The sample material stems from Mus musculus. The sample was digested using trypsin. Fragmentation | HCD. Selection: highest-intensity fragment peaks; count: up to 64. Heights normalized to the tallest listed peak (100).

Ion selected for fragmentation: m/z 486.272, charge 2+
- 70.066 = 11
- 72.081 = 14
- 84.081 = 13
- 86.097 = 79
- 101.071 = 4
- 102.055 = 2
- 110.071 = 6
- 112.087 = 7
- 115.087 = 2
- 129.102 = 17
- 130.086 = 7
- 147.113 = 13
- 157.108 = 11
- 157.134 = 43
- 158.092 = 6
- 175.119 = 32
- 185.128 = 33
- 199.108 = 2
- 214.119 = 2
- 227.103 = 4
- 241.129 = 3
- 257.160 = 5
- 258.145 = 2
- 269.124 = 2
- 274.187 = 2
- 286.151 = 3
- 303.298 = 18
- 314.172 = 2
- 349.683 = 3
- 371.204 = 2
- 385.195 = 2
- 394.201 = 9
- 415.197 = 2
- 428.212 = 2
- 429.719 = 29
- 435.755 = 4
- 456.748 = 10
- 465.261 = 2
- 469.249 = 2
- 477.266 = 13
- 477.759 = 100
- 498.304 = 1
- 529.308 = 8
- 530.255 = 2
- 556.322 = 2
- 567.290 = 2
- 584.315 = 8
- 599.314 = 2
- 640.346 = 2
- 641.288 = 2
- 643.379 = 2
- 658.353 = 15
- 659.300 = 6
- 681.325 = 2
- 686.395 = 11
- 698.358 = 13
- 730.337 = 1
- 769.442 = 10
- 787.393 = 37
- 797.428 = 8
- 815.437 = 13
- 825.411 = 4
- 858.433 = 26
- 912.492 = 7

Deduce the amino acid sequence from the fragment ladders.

Precursor m/z = 486.272, charge = 2+, neutral mass = 970.529 Da.

Here is the y series, read from the C-terminus and starting from water plus a proton (19.018):
y1 175.119: +156.101 = R
y2 274.187: +99.068 = V
y? 686.395: +412.208 = an unassigned stretch
y? 815.437: +129.042 = E
The gap from the last y ion to the whole peptide (MH+) is 156.10, which corresponds to R

The b series goes from the N-terminus, and its starting value is a proton (1.007):
b2 286.151: +285.144 = possibly E + R, or V + W (order not shown)
b? 584.315: +298.164 = an unassigned stretch
b? 698.358: +114.043 = N
b? 797.428: +99.070 = V
Subtracting water and the last b ion from MH+: 156.10 = R

Reading, N- to C-terminus: RE<298.164>NVR (unresolved stretches are given as masses).

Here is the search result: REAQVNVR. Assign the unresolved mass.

Gap 298.164 -> AQV (298.164)
Whole peptide: calculated 970.531 Da, measured 970.529.

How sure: 0.98
Peaks accounted for: 72.081: imm. V, 101.071: imm. Q, 102.055: imm. E, 112.087: imm. R-NH3, 157.108: y1-H2O, 158.092: y1-NH3, 175.119: y1, 257.160: y2-NH3, 269.124: b2-NH3, 274.187: y2, 286.151: b2, 349.683: b6 2+, 371.204: y3-NH3, 428.212: int(EAQV), 477.266: p-H2O 2+, 477.759: p-NH3 2+, 556.322: a5, 567.290: b5-NH3, 584.315: b5, 681.325: b6-NH3, 686.395: y6, 698.358: b6, 797.428: b7, 815.437: y7